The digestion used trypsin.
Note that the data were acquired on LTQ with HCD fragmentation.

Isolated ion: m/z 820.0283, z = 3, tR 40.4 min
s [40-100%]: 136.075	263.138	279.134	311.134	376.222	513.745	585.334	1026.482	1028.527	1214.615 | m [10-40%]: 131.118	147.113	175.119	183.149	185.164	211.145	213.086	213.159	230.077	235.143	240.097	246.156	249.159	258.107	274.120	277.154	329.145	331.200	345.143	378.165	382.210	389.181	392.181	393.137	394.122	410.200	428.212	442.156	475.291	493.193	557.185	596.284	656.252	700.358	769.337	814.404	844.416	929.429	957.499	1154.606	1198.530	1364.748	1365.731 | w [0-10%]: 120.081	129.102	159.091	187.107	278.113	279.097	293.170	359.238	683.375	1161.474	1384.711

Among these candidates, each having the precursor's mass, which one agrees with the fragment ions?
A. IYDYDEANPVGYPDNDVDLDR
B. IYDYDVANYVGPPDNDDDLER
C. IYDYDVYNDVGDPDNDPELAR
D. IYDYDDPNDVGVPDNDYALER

The answer is IYDYDVYNDVGDPDNDPELAR, option C. Matched b and y ions: 3 for A, 4 for B, 15 for C and 4 for D.

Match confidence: 99%
Fragment annotation:
imm. Y 136.08
y1 175.12
y2 246.16
a2 249.16
b2 277.15
y5²⁺ 293.17
internal NDV 329.15
y3 359.24
internal YDV 378.17
b3 392.18
internal YND 393.14
internal DYD 394.12
internal YDY 442.16
internal DYDV 493.19
y9²⁺ 513.75
internal YDYD 557.19
y5 585.33
y6 700.36
b6 769.34
y7 814.40
y8 929.43
y9 1026.48
b9 1161.47
y11 1198.53